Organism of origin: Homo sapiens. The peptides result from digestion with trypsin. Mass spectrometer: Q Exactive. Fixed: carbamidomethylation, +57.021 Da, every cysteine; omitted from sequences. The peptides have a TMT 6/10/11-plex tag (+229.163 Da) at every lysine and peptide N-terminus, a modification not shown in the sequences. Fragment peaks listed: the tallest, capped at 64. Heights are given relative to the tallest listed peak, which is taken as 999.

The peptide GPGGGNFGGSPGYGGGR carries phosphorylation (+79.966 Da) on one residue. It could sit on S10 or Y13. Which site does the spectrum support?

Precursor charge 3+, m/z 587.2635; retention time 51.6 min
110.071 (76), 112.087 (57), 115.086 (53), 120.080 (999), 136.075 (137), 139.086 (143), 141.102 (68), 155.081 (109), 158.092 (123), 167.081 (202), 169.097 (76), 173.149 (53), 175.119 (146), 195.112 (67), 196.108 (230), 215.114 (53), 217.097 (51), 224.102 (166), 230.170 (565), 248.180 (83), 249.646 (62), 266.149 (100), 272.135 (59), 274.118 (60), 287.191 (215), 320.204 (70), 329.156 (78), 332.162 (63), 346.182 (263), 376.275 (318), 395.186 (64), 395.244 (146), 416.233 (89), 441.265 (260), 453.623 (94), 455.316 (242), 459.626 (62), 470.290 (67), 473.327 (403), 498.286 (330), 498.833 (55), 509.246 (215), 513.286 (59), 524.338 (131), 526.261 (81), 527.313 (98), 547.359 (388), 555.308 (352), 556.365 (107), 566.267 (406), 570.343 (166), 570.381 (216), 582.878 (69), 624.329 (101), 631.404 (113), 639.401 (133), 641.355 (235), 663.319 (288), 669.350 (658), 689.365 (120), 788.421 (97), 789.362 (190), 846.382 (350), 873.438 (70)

y5 at 509.246, y6 at 566.267 and y7 at 663.319: consistent with S10, not with Y13. The modified residue is S10: GPGGGNFGGS(+79.97)PGYGGGR.

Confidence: high
Fragment annotation:
mz,ion
120.080,imm F
669.350,b6
230.170,cleaved tag
566.267,y6
555.308,b5
846.382,y10-98
498.286,b4
663.319,y7
346.182,y4
441.265,b3
641.355,a6
509.246,y5
287.191,b1
789.362,y9-98
175.119,y1
136.075,imm Y
158.092,y1-17
155.081,int(PG)
527.313,a5
329.156,y4-17
873.438,b8
470.290,a4
395.186,y9-98^2+
332.162,y7^2+
272.135,y3-17
112.087,imm R-17
215.114,y2-17